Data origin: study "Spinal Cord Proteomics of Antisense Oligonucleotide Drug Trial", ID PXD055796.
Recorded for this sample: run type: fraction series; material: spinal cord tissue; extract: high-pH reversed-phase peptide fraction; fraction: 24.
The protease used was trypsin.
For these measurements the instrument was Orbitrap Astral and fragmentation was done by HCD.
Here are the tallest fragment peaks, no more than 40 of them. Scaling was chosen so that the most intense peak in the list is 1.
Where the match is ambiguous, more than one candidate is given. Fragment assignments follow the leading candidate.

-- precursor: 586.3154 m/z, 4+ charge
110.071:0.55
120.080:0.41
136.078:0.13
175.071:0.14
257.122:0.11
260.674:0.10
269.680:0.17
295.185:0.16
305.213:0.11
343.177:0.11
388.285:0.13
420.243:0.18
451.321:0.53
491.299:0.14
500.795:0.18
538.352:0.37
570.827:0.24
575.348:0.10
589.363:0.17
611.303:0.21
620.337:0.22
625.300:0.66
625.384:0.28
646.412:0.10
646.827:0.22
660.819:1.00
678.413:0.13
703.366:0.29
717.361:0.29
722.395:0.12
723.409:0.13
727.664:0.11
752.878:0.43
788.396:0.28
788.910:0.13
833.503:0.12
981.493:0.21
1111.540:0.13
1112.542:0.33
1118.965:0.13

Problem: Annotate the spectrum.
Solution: {"451.321": "y1", "538.352": "y2", "269.680": "y2²⁺", "625.384": "y3", "491.299": "b1", "620.337": "b2", "981.493": "b5", "1112.542": "b6", "625.300": "b7²⁺", "660.819": "b8²⁺", "717.361": "b9²⁺", "752.878": "b10²⁺", "788.396": "b11²⁺", "260.674": "y2-H2O²⁺", "678.413": "y4-H2O", "703.366": "b3-H2O", "175.071": "internal SS", "110.071": "imm. H", "136.078": "imm. Y", "305.213": "tag ion"}

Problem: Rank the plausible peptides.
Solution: (+304.21)-WETPYMHALAAAASSK(+304.21)
Match confidence: high

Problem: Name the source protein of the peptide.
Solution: Guanidinoacetate N-methyltransferase (GAMT, Q14353), residues 45 to 60.

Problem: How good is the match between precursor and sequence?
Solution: A theoretical m/z of 586.3169 puts the error at -2.6 ppm.